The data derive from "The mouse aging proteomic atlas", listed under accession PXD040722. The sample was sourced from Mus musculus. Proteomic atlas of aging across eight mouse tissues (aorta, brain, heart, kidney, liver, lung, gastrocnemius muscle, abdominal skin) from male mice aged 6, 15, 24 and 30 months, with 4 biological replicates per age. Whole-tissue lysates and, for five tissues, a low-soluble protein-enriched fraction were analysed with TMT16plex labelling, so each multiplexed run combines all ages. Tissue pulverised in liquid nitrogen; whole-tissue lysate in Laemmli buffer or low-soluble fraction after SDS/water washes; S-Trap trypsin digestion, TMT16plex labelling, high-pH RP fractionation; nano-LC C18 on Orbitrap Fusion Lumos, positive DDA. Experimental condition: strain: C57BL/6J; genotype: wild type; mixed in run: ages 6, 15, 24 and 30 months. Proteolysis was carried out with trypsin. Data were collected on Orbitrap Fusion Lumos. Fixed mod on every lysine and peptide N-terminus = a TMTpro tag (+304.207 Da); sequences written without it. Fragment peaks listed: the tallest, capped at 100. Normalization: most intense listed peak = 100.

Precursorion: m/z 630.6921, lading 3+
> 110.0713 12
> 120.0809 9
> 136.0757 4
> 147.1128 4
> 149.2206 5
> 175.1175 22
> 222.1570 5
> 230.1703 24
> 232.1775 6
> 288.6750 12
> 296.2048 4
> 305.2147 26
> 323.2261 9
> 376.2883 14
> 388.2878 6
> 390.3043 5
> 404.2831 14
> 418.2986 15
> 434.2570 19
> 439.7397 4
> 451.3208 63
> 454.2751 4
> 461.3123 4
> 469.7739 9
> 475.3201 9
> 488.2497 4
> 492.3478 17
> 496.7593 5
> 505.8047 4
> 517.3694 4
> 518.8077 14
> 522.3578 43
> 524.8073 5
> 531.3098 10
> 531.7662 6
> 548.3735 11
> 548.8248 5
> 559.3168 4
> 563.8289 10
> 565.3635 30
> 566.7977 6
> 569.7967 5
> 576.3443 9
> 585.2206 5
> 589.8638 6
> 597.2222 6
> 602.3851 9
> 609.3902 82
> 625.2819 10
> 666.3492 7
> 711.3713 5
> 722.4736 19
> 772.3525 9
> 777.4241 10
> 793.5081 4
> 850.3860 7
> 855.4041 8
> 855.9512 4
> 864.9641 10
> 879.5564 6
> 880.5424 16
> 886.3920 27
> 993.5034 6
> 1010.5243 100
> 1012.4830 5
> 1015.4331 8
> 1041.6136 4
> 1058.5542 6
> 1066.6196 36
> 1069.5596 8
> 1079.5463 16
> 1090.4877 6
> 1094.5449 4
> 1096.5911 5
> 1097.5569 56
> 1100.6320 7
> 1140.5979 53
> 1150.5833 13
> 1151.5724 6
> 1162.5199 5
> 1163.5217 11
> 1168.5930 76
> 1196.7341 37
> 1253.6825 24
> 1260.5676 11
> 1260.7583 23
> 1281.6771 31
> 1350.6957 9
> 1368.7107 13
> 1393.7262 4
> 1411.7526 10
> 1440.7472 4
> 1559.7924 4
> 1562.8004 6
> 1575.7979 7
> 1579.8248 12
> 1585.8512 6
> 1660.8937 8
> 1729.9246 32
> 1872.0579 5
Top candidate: RDAFTDSALSAK (confidence 0.99)
Mods: only the fixed ones | Formula: C70[13C]14H138N18[15N]4O26 | Mass error: +2.2 ppm | Intensity explained: 52% | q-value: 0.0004 | Protein: Ataxin-2 (Atxn2, O70305) | Residues: 320-331 | Protein's organism: Mus musculus | Precursor neutral mass: 1889.054 Da | Residues whose order the peaks leave open: A3-D6
Interpreted peaks:
mz,ion
120.0809,immonium F
288.6750,b2++
305.2147,intact tag
439.7397,b5-NH3++
451.3208,y1+
461.3123,b1+
496.7593,b6-H2O++
522.3578,y2+
559.3168,b2-NH3+
576.3443,b2+
609.3902,y3+
711.3713,b11-H2O++
722.4736,y4+
777.4241,b4-NH3+
793.5081,y5+
880.5424,y6+
993.5034,b6-NH3+
1010.5243,b6+
1069.5596,a7+
1079.5463,b7-H2O+
1097.5569,b7+
1140.5979,a8+
1150.5833,b8-H2O+
1151.5724,b8-NH3+
1168.5930,b8+
1253.6825,a9+
1281.6771,b9+
1350.6957,b10-H2O+
1368.7107,b10+
1411.7526,y11-H2O+